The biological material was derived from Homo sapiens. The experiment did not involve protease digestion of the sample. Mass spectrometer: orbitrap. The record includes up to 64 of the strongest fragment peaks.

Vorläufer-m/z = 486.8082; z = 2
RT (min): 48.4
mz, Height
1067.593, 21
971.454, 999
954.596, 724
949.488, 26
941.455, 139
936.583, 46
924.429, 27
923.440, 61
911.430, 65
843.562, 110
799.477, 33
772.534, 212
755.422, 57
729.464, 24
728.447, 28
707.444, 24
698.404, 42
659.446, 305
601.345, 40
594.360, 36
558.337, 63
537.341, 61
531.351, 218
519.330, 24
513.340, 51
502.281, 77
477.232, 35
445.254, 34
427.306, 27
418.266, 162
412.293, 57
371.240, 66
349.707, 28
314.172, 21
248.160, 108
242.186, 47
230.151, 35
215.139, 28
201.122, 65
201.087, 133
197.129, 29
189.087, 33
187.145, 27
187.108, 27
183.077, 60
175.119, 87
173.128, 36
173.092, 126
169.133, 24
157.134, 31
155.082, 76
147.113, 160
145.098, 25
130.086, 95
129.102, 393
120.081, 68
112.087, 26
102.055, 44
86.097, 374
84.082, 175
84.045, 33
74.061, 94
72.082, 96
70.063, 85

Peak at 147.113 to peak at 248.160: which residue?
That is a gap of 101.047, so it matches threonine (T) (residue mass 101.048).

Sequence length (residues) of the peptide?
The peptide has 9 residues.

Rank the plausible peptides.
- EAIKIGLTK (99%)

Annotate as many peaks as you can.
* 74.061 = imm. T
* 84.045 = imm. E-H2O
* 84.082 = imm. K-NH3
* 86.097 = imm. L/I
* 102.055 = a1
* 129.102 = y1-H2O
* 130.086 = y1-NH3
* 147.113 = y1
* 173.092 = a2
* 183.077 = b2-H2O
* 201.087 = b2
* 201.122 = y4-NH3²⁺
* 230.151 = y2-H2O
* 248.160 = y2
* 314.172 = b3
* 412.293 = internal IKIG
* 418.266 = y4
* 513.340 = y5-H2O
* 531.351 = y5
* 537.341 = b5-H2O
* 594.360 = b6-H2O
* 659.446 = y6
* 707.444 = b7-H2O
* 772.534 = y7
* 843.562 = y8

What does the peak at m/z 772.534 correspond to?
mz=772.534; ion=y7; description=the last 7 residues (IKIGLTK), charge 1+

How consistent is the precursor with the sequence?
Error in ppm: +0.3 (calculated m/z 486.8080).

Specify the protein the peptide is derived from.
Outer kinetochore KNL1 complex subunit ZWINT (ZWINT, O95229), residues 108 to 116.

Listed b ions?
b2 and b3.